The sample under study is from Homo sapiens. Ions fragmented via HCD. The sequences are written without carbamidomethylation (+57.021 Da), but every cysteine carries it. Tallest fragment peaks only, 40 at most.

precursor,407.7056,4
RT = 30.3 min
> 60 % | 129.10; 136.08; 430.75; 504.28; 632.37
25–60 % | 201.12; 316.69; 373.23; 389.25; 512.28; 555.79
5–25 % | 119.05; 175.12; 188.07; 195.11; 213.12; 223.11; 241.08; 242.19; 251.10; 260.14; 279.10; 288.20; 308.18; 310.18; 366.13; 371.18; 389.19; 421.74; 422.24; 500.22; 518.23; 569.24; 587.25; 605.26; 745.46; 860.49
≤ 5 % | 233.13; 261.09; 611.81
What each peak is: {"175.12": "y1 +R", "288.20": "y2 +L", "389.25": "y3 +T", "504.28": "y4 +D", "632.37": "y5 +K", "316.69": "y5^2", "745.46": "y6 +L", "373.23": "y6^2", "860.49": "y7 +D", "430.75": "y7^2", "512.28": "y8^2 +Y", "555.79": "y9^2 +S", "260.14": "b2 +KM", "389.19": "b3 +E", "518.23": "b4 +E", "605.26": "b5 +S", "308.18": "y5-NH3^2", "421.74": "y7-H2O^2", "422.24": "y7-NH3^2", "371.18": "b3-H2O", "500.22": "b4-H2O", "251.10": "b4-NH3^2", "587.25": "b5-H2O", "242.19": "internal LK", "261.09": "internal ME", "279.10": "internal YD", "366.13": "internal SYD", "136.08": "immonium Y"}
Putative peptide: KMEESYDLKDTLR
Estimated probability: 0.99
Formula: C69H114N18O25S
Calculated mass: 1626.7923 Da
Matched intensity: 81%
Bond coverage: 11 of 12
From protein: Serpin B4 (SERPINB4, P48594)
Species: Homo sapiens
Measured neutral mass: 1626.793 Da